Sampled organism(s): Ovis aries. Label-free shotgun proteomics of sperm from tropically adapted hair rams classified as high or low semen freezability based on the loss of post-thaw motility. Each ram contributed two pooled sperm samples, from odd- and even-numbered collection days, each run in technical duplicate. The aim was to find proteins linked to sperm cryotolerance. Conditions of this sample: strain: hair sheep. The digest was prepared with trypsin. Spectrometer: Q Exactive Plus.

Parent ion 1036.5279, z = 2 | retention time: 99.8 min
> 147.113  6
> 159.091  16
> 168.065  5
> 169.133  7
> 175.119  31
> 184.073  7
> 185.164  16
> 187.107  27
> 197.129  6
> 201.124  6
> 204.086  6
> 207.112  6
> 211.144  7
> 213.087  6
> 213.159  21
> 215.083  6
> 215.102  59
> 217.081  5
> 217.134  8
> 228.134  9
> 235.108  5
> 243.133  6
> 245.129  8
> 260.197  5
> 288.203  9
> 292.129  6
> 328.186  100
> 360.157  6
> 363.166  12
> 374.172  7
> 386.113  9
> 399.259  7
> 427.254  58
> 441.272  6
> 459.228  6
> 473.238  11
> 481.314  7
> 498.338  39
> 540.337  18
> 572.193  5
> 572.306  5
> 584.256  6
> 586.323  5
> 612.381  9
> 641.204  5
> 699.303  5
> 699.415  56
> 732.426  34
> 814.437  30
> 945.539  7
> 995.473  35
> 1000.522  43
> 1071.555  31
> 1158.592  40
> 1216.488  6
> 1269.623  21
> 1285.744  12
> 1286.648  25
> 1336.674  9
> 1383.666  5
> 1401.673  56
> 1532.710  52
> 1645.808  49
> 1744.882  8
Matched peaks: 175.119 is y1 +R, 288.203 is y2 +L, 498.338 is y4 +PI, 612.381 is y5 +N, 699.415 is y6 +S, 814.437 is y7 +D, 1000.522 is y8 +W, 1071.555 is y9 +A, 1158.592 is y10 +S, 1286.648 is y11 +Q, 1401.673 is y12 +D, 1532.710 is y13 +M, 1645.808 is y14 +L, 215.102 is b2 +DV, 328.186 is b3 +L, 427.254 is b4 +V, 540.337 is b5 +L, 481.314 is y4-NH3, 1269.623 is y11-NH3, 1383.666 is y12-H2O, 187.107 is a2, 399.259 is a4, 185.164 is int(VL-CO), 211.144 is int(PI), 213.159 is int(VL), 245.129 is int(LM), 360.157 is int(LMD), 459.228 is int(VLMD), 159.091 is imm W
First choice: DVLVLMDQSAWDSNPILR (0.99)
Modifications: none
Formula: C91H146N24O29S
Calculated monoisotopic mass: 2071.0408 Da
Matched intensity: 74%
Bond coverage: 15 of 17
Protein: Maestro heat like repeat family member 2B (MROH2B, A0AC11B5U8)
Residues: 1303-1320
Species: Ovis aries